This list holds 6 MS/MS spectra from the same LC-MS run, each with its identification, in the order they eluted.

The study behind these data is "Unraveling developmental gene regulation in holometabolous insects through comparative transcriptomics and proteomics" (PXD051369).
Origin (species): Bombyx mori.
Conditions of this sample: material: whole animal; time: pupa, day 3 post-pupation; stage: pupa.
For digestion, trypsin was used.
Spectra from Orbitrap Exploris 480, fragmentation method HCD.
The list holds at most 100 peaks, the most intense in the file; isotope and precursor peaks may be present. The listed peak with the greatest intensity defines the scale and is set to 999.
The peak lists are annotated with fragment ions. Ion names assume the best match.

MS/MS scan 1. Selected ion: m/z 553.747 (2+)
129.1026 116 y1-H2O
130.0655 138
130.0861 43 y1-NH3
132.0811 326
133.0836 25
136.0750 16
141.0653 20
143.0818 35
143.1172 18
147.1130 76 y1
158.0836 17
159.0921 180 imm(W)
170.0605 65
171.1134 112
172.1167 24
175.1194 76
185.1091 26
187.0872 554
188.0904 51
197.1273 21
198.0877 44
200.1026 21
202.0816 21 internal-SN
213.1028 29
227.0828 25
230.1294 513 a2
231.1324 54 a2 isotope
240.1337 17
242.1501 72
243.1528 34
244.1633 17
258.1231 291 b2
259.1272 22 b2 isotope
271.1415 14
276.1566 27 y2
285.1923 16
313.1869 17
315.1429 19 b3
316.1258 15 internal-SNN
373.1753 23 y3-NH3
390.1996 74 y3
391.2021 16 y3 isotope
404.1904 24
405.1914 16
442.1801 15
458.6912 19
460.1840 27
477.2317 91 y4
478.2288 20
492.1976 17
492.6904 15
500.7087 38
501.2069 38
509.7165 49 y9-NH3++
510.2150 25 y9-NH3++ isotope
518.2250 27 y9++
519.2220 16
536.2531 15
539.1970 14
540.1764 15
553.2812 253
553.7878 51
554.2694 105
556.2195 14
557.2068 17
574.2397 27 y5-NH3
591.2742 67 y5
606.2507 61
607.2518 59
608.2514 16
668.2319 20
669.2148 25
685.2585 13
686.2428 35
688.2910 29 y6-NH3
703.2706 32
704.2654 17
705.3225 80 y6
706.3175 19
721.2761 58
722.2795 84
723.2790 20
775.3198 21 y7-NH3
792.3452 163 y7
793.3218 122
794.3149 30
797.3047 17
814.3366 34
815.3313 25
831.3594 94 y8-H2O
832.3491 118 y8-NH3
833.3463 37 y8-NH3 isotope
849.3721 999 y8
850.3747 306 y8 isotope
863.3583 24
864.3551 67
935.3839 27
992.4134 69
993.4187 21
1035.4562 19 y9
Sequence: AWGSNNSNEK
Probability: 0.99
Runners-up: nothing close
Measured neutral mass: 1105.479 Da
Order not shown by the fragments: none
Apparently also in the isolation window: LGAAADSDNDR (2+, m/z 552.75): 171.1134: b2 | 175.1194: y1 | 242.1501: b3 | 313.1869: b4 | 404.1904: y3 | 606.2507: y5 | 721.2761: y6

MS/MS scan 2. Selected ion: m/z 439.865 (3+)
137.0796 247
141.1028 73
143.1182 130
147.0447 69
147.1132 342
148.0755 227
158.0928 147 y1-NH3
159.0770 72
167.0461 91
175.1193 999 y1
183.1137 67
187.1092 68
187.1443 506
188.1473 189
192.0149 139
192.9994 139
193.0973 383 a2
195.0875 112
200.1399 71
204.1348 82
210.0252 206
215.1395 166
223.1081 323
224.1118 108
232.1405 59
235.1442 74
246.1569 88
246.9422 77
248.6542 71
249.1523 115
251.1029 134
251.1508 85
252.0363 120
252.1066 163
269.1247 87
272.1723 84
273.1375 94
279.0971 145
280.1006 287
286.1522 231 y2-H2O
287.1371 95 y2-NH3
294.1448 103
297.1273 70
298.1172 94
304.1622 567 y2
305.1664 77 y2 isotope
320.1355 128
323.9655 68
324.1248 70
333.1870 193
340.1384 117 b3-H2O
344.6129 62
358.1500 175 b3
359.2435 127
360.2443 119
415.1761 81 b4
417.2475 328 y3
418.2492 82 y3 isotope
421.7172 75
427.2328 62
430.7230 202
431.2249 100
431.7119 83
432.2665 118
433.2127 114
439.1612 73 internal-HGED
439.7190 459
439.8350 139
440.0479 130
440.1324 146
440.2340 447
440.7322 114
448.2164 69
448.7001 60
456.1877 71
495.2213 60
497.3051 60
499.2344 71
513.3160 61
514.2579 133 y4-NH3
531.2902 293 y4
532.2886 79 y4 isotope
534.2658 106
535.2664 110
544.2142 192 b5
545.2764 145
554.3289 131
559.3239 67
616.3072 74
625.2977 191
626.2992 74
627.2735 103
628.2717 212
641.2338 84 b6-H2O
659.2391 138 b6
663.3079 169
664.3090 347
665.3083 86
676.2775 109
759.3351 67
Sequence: GYHGEDQNIER
Probability: 0.99
Runners-up: nothing close
Measured neutral mass: 1316.573 Da
Order not shown by the fragments: G1-H3

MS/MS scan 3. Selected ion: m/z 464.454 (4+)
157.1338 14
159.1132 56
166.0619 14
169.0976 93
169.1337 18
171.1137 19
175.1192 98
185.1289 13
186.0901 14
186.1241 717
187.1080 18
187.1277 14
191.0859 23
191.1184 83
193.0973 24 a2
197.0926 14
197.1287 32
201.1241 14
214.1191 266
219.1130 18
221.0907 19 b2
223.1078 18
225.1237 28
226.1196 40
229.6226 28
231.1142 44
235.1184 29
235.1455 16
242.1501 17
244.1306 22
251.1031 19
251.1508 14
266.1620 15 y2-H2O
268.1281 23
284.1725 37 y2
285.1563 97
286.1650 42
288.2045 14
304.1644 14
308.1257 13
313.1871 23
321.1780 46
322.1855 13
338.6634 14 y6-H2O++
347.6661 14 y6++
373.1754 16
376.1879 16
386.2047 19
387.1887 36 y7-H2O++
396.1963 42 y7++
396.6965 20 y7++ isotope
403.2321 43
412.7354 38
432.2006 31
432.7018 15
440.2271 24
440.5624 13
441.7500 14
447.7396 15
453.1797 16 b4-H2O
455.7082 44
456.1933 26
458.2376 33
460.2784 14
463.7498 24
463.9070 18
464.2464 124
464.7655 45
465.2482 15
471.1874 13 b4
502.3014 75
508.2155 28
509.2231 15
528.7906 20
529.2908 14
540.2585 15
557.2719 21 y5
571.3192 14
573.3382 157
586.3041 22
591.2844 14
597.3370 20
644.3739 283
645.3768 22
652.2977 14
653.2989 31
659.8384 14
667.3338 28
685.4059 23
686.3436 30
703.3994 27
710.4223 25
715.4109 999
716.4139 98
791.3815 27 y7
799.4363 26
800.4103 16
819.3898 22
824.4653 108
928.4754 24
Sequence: YGYSYSVEDPHTGDHK
Probability: 0.90
Runners-up: nothing close
Measured neutral mass: 1853.787 Da
Order not shown by the fragments: Y1-G2, Y3-S4, Y5-D9, T12-D14, H15-K16

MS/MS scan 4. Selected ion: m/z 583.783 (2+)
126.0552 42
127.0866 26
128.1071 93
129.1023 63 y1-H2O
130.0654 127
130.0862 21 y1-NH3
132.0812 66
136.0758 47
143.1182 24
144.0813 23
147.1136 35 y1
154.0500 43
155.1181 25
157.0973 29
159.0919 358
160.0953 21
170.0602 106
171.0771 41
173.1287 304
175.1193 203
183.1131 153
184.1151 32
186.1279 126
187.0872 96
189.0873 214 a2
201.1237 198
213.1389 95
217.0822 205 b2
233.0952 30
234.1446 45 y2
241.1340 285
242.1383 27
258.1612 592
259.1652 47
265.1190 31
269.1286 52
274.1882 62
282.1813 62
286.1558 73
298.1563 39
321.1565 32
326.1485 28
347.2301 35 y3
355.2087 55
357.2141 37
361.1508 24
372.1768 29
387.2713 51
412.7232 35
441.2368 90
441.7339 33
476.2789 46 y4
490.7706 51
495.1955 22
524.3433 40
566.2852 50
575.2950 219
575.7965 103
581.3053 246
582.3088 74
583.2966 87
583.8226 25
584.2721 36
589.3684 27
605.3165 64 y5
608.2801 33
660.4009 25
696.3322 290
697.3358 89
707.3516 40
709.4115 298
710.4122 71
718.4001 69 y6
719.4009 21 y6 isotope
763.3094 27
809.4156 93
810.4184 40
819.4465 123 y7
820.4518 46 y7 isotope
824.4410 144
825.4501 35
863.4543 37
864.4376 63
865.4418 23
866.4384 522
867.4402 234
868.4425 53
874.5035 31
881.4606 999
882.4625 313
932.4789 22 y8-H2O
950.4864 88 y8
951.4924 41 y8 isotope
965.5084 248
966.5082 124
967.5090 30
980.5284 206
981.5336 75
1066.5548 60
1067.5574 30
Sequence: SEMTLEELSK
Probability: 0.90
Runners-up: nothing close
Measured neutral mass: 1165.551 Da
Order not shown by the fragments: S1-E2
Apparently also in the isolation window: VTVGIDGSVYR (2+, m/z 583.31): 175.1193: y1 | 201.1237: b2 | 357.2141: b4 | 581.3053: y5 | 696.3322: y6 | 809.4156: y7 | 866.4384: y8 | 965.5084: y9 | 1066.5548: y10

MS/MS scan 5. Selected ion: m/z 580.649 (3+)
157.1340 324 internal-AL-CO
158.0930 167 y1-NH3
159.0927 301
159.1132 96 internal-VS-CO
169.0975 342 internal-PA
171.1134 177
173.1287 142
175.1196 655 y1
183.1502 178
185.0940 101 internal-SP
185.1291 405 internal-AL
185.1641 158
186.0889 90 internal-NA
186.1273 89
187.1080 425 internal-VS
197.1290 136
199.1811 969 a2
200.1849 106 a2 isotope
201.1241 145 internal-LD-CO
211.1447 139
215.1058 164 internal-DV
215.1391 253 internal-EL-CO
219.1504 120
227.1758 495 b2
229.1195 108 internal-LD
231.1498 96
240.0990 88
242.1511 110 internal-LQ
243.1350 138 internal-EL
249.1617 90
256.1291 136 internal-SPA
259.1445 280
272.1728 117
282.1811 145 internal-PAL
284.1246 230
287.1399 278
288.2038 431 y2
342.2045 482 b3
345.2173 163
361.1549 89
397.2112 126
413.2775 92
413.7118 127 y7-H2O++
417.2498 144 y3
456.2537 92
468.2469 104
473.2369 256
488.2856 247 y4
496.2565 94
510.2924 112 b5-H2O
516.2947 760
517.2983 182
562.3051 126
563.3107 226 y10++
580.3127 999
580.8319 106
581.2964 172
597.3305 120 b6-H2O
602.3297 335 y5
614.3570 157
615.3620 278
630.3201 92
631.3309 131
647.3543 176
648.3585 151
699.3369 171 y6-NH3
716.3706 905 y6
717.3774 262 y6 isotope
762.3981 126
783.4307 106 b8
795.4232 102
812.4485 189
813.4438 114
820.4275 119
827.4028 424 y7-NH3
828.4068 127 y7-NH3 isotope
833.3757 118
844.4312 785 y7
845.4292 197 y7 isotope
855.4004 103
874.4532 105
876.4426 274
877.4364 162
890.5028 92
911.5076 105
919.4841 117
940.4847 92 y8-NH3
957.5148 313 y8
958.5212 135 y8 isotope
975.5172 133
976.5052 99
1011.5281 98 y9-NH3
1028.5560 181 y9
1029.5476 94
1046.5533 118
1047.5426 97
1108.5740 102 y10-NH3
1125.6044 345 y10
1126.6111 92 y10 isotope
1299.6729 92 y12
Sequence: LLDVSSPALQNNAELR
Probability: 0.99
Runners-up: nothing close
Measured neutral mass: 1738.925 Da
Order not shown by the fragments: none

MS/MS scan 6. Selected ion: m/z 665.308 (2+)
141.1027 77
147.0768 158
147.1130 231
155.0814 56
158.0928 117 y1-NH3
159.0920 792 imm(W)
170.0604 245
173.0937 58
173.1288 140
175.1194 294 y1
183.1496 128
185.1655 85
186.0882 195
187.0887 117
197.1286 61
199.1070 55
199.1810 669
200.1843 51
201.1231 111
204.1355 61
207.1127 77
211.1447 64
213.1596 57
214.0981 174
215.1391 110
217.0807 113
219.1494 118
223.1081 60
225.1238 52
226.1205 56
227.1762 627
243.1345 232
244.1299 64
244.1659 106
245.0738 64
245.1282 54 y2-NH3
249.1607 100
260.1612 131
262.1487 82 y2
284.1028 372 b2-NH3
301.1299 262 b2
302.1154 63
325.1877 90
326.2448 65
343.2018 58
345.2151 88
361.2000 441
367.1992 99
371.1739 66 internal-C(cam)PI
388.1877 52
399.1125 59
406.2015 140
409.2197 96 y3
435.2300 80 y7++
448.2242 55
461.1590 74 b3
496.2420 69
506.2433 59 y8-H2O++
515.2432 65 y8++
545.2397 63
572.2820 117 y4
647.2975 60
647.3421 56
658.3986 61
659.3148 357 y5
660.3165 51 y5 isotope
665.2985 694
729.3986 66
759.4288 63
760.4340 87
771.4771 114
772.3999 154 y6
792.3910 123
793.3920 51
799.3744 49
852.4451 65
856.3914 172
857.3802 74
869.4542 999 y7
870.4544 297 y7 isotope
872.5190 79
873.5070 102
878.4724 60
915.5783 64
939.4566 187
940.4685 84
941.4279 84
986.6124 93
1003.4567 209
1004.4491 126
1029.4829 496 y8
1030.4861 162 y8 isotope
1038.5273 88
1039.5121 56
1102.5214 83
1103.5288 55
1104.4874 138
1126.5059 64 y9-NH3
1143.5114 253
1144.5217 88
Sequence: WNC(cam)PISYFSR
Probability: 0.99
Runners-up: nothing close
Measured neutral mass: 1328.601 Da
Order not shown by the fragments: W1-N2